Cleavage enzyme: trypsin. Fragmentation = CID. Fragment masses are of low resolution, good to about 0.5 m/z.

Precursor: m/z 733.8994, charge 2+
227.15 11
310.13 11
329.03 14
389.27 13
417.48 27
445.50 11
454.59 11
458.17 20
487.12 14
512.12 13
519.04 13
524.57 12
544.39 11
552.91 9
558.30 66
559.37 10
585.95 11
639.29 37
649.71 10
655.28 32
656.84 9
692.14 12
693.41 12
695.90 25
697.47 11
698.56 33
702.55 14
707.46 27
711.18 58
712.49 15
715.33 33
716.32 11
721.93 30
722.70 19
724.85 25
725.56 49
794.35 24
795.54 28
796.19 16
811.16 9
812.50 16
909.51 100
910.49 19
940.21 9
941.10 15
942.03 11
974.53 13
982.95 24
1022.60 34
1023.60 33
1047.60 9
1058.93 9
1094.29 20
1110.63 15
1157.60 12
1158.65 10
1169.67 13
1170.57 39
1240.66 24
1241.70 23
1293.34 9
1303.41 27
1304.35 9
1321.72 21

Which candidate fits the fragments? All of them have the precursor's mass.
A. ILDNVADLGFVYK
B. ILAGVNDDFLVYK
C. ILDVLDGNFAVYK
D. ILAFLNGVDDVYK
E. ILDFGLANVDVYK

The answer is D, ILAFLNGVDDVYK. In terms of matched b and y ions, the counts are 5 for A, 7 for B, 5 for C, 14 for D and 6 for E.

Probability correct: 0.99
Fragment assignments: [(227.15, "b2"), (310.13, "y2"), (558.30, "b5"), (559.37, "b5 isotope"), (639.29, "y5"), (712.49, "b7-NH3"), (724.85, "precursor-H2O^2+"), (795.54, "y7"), (909.51, "y8"), (910.49, "y8 isotope"), (1022.60, "y9"), (1157.60, "b11"), (1158.65, "b11 isotope"), (1169.67, "y10"), (1240.66, "y11"), (1241.70, "y11 isotope")]